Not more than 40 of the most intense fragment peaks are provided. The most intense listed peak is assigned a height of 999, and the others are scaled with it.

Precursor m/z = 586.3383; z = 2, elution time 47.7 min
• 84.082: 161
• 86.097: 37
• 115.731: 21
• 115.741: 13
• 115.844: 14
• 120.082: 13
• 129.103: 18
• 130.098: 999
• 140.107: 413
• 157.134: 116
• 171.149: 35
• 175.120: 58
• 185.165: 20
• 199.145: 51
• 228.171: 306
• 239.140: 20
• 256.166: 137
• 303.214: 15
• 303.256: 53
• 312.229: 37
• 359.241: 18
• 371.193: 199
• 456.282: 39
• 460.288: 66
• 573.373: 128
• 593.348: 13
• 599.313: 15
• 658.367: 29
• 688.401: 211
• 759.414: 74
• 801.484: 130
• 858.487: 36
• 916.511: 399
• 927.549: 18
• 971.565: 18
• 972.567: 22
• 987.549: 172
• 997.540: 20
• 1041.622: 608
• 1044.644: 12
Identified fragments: y1 +R = 175.120 | y2 +K(prop) = 359.241 | y3 +T = 460.288 | y4 +L = 573.373 | y5 +D = 688.401 | y6 +I = 801.484 | y7 +D = 916.511 | y8 +A = 987.549 | b2 +K(prop)A = 256.166 | b3 +D = 371.193 | b2-NH3 = 239.140 | a1 = 157.134 | a2 = 228.171 | Imm-L/I = 86.097
Proposed sequence: K(prop)ADIDLTK(prop)R, 85%
Theoretical neutral mass: 1170.6608 Da
Matched intensity: 42%
Bonds covered: 8 of 8
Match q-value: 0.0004
Organism: Homo sapiens
Order taken from the database: none

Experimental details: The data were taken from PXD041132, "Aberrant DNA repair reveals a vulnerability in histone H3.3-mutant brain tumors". Sample species: Homo sapiens. Sample details: strain: U2OS; material: cells (histone gel bands from total extract). The protease here was trypsin. Spectra were recorded on Q Exactive HF using HCD fragmentation.